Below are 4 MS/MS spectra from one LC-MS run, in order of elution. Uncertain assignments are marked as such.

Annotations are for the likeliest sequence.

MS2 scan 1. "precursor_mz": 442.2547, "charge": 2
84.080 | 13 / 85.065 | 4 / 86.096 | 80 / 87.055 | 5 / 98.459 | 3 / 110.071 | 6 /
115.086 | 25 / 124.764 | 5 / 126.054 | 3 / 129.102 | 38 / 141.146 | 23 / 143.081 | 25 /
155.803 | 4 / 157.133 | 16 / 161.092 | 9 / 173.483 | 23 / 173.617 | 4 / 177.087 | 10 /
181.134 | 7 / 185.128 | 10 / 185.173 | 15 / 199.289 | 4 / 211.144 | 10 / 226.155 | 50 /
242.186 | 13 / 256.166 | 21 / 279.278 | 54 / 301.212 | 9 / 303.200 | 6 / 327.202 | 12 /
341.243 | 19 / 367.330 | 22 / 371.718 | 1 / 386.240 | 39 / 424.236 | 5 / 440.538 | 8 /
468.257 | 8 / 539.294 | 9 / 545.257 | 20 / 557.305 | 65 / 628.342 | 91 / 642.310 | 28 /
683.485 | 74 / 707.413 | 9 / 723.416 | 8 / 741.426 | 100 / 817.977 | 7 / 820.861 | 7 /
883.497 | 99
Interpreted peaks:
161.092,y2
386.240,y4
557.305,y6
628.342,y7
741.426,y8
143.081,b2
256.166,b3
327.202,b4
723.416,b8
115.086,a2
883.497,parent
157.133,int AL-CO
185.128,int AL
226.155,int PK
84.080,immonium K-NH3
86.096,immonium L/I
87.055,immonium N
Potential peptides:
1. AALAGNPKAA | 95%
Intensity explained: 59%; Observed mass: 882.495 Da

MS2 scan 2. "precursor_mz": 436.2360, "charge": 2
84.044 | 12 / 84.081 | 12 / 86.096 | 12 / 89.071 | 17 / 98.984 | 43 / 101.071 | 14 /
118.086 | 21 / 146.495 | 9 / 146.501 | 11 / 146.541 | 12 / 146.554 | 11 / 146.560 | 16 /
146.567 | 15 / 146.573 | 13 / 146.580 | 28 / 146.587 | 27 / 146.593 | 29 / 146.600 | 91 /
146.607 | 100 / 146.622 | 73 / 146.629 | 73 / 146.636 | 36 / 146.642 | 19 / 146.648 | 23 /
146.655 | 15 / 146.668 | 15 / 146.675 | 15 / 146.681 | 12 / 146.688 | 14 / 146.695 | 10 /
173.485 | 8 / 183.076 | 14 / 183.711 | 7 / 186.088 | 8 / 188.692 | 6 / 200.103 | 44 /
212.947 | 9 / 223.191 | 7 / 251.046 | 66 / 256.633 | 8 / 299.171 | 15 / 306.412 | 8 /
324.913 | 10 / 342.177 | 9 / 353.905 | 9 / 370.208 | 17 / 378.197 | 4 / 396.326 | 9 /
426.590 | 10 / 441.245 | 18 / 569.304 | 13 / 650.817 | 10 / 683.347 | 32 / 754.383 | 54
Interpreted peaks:
118.086,y1
200.103,b2
299.171,b3
370.208,b4
441.245,b5
569.304,b6
683.347,b7
754.383,b8
183.076,b2-NH3
84.044,immonium Q-NH3
101.071,immonium Q
Potential peptides:
1. AQVAAQNAV | 98%
Intensity explained: 21%; Observed mass: 870.457 Da

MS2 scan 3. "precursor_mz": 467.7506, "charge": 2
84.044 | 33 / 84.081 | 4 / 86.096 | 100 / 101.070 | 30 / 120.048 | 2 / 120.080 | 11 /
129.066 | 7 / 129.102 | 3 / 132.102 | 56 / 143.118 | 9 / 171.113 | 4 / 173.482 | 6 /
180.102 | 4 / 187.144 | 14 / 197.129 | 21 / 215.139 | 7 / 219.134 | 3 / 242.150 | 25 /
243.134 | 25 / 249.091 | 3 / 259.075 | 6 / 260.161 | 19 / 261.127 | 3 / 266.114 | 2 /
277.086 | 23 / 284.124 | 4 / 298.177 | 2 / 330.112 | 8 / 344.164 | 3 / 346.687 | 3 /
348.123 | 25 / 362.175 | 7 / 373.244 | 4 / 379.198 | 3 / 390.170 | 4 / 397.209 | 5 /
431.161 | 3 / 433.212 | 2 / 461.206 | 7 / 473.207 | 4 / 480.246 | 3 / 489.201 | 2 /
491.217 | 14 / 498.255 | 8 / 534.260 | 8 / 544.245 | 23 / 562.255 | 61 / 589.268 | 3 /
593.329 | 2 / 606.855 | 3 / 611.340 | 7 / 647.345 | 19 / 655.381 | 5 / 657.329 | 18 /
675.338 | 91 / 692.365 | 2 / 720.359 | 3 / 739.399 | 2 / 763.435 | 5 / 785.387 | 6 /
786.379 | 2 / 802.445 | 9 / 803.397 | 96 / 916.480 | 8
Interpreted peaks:
132.102,y1
260.161,y2
373.244,y3
720.359,y6
215.139,b2
362.175,b3
491.217,b4
562.255,b5
675.338,b6
803.397,b7
242.150,y2-H2O
243.134,y2-NH3
197.129,b2-H2O
298.177,b3-CH4SO
344.164,b3-H2O
473.207,b4-H2O
498.255,b5-CH4SO
544.245,b5-H2O
611.340,b6-CH4SO
657.329,b6-H2O
739.399,b7-CH4SO
785.387,b7-H2O
187.144,a2
534.260,a5
647.345,a6
249.091,int M[+15.9949]E-CO
259.075,int M[+15.9949]E-H2O
261.127,int LM[+15.9949]
277.086,int M[+15.9949]E
330.112,int M[+15.9949]EA-H2O
348.123,int M[+15.9949]EA
390.170,int LM[+15.9949]E
461.206,int LM[+15.9949]EA
84.044,immonium E-H2O
86.096,immonium L/I
101.070,immonium Q
Potential peptides:
1. TLM[+15.9949]EAIQI | 95%
Intensity explained: 86%; Observed mass: 933.487 Da

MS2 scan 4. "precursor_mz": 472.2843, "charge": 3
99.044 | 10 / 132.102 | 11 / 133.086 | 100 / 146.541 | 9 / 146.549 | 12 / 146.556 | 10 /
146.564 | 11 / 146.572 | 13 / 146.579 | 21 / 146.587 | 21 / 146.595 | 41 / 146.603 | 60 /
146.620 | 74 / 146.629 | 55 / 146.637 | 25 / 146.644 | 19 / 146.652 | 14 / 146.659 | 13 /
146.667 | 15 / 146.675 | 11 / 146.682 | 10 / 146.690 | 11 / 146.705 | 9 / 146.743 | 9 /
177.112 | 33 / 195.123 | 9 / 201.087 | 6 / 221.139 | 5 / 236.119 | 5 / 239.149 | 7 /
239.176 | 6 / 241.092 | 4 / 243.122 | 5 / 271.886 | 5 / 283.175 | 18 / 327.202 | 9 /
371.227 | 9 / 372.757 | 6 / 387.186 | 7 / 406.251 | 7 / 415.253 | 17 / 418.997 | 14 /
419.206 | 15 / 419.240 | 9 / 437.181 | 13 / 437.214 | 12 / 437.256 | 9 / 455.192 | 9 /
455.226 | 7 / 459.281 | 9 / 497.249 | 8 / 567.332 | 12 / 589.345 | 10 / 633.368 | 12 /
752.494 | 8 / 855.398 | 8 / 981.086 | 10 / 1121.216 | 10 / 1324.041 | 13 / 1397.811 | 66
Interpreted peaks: none made
Potential peptides: unidentified
Observed mass: 1413.831 Da

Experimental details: Taxonomy: Homo sapiens. Sample details: run type: fraction series; strain: SK-N-MC expressing HLA-A*02:01; material: cells; health: Ewing sarcoma; treatment: untreated; extract: HLA class I peptides (bb7.2 immunoprecipitation); fraction: 8. These peptides were analyzed without prior protease digestion. Measurements were performed with Orbitrap Fusion as the instrument.